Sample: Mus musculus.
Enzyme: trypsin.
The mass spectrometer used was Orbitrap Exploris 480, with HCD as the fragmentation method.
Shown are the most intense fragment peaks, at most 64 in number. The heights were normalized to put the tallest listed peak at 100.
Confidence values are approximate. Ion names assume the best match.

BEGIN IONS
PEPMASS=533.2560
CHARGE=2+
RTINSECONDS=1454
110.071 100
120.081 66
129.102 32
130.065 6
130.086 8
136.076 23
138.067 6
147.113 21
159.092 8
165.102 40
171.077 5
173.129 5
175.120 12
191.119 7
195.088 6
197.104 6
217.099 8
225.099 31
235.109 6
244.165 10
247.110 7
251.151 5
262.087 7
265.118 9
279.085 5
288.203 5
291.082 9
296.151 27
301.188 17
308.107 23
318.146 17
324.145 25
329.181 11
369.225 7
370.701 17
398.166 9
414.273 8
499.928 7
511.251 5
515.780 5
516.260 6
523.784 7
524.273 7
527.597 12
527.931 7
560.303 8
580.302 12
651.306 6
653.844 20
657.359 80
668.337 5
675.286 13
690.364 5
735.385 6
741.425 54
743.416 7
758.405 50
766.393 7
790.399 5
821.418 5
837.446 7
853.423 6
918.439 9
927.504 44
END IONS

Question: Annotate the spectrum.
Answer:
ion	m/z
y1 +K	147.113
y5	560.303
y6 +P	657.359
y6 2+	329.181
y7 +T	758.405
y8 +C(cam)	918.439
b2 +FC(cam)	308.107
y1-H2O	129.102
y1-NH3	130.086
y7-H2O 2+	370.701
internal-PGDQ	398.166
internal-PGDQI	511.251
F immonium	120.081

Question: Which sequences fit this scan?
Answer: FC(cam)TPGDQIK
Confidence in the match: 99%
Another precursor seems to contribute: HWGGNVLGPK/2 at m/z 532.79, with y2 244.165, y3 301.188, b2 324.145, y4 414.273, y8 741.425, y9 927.504